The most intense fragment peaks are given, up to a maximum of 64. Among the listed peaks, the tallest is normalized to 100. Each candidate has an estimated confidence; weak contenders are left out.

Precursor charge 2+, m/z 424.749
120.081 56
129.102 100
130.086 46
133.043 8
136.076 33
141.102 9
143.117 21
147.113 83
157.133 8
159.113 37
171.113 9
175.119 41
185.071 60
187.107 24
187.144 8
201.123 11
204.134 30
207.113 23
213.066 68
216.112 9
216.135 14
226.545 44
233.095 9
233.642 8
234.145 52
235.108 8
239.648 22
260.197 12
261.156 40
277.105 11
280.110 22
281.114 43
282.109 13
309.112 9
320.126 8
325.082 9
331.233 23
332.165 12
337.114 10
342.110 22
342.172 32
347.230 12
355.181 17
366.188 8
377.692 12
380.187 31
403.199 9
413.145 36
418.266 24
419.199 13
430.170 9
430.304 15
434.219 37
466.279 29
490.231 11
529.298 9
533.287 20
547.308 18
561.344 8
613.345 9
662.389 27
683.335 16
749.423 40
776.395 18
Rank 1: VSTMVAIK
Chance of being right: 0.99
PTMs: none
Calculated mass: 847.4837 Da
Intensity explained: 30%
Cleavages seen: 7 of 7
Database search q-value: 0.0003
Protein: Ion-translocating oxidoreductase complex subunit C (rnfC, A0ABX5QUL3)
Protein positions: 261-268
Species: Fervidobacterium changbaicum
Cleavage: one end was not made by the enzyme
Stretches of unproven order: none
Peaks accounted for:
y1-H2O	129.102
y1	147.113
y1-NH3	130.086
y7	749.423
a2	159.113
y6	662.389
b2	187.107
y3	331.233
y4	430.304
b4	419.199
y2	260.197
internal-TMV	332.165
internal-TMVA	403.199
internal-STM	320.126
y5	561.344

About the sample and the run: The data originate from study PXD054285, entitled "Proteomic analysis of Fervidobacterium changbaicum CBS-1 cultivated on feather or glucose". Species of origin: Fervidobacterium changbaicum. Conditions of this sample: strain: CBS-1; genome: CP026721. Protease used: trypsin. Mass spectrometer used: Orbitrap Exploris 480.